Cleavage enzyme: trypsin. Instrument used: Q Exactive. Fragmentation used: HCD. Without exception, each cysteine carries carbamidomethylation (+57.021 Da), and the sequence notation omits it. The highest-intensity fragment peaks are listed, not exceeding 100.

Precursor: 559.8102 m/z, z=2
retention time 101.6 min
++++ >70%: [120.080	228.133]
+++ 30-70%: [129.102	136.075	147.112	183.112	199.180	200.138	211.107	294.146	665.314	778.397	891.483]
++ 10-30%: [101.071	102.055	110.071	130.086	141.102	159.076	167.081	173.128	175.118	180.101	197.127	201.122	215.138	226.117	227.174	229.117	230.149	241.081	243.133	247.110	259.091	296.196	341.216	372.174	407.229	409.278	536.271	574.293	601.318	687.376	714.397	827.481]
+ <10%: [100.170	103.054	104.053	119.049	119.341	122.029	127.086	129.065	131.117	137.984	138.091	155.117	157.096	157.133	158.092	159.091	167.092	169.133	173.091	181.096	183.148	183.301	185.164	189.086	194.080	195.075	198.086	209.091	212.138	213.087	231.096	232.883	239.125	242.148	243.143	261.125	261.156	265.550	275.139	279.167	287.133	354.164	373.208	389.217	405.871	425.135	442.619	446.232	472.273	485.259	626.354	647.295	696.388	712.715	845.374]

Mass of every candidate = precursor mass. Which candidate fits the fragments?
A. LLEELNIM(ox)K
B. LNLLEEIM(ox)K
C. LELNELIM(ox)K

LNLLEEIM(ox)K, option B. Matched b and y fragment ions: 5 for A, 9 for B and 4 for C.

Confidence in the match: 0.99
Marked peaks: imm(E) 102.055, imm(M) 104.053, y1-H2O+ 129.102, y1-NH3+ 130.086, y1+ 147.112, a2+ 200.138, b2-NH3+ 211.107, b2+ 228.133, y2-CH4SO+ 230.149, y2+ 294.146, b3+ 341.216, int. LEE-H2O 354.164, int. LEE 372.174, y3-H2O+ 389.217, y3+ 407.229, y4-CH4SO+ 472.273, int. LLEE 485.259, y4+ 536.271, y5-CH4SO+ 601.318, y5+ 665.314, y6-CH4SO+ 714.397, y6+ 778.397, y7-CH4SO+ 827.481, y7+ 891.483